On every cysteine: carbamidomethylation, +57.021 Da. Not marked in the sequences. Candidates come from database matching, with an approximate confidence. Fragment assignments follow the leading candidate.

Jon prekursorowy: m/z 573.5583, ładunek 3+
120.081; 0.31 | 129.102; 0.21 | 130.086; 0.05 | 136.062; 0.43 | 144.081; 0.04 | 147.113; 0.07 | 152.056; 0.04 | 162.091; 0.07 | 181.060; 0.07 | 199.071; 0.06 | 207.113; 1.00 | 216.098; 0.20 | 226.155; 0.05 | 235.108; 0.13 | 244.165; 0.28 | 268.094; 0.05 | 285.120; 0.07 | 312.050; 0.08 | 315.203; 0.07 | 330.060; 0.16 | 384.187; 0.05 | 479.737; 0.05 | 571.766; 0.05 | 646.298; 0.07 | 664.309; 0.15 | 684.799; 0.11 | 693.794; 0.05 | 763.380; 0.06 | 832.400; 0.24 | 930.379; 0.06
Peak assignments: [(207.113, "a2"), (120.081, "imm. F"), (244.165, "y2"), (129.102, "y1-18"), (235.108, "b2"), (315.203, "y3"), (147.113, "y1"), (226.155, "y2-18"), (130.086, "y1-17"), (571.766, "y10-98^2"), (479.737, "y8^2"), (693.794, "y12-98^2")]
Likeliest peptide: SFEDDS[Phospho]PCKEEAPK, fairly high, 90%
Mods: phosphorylation on S6 | Theoretical neutral mass: 1717.6542 Da | Share of listed intensity explained: 54% | Organism: Caenorhabditis elegans | Measured neutral mass: 1717.653 Da | Residues the ladder does not order: S1-F2, E3-S6, P7-E11

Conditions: Derived from Caenorhabditis elegans. Young adult worms sonicated in PTS buffer; biotinylated proteins enriched on streptavidin agarose; reduced, alkylated, trypsin digested, detergent removed, C18 desalted. Conditions of this sample: material: whole animals, neuronal proteins labelled by TurboID; genotype: pkc-1(nj3) loss of function; pan-neuronal TurboID; time: young adult; extract: streptavidin-enriched proteins, phosphopeptides. Peptides were produced with trypsin as the protease. Instrument used: Q Exactive HF. Fragmentation used: HCD.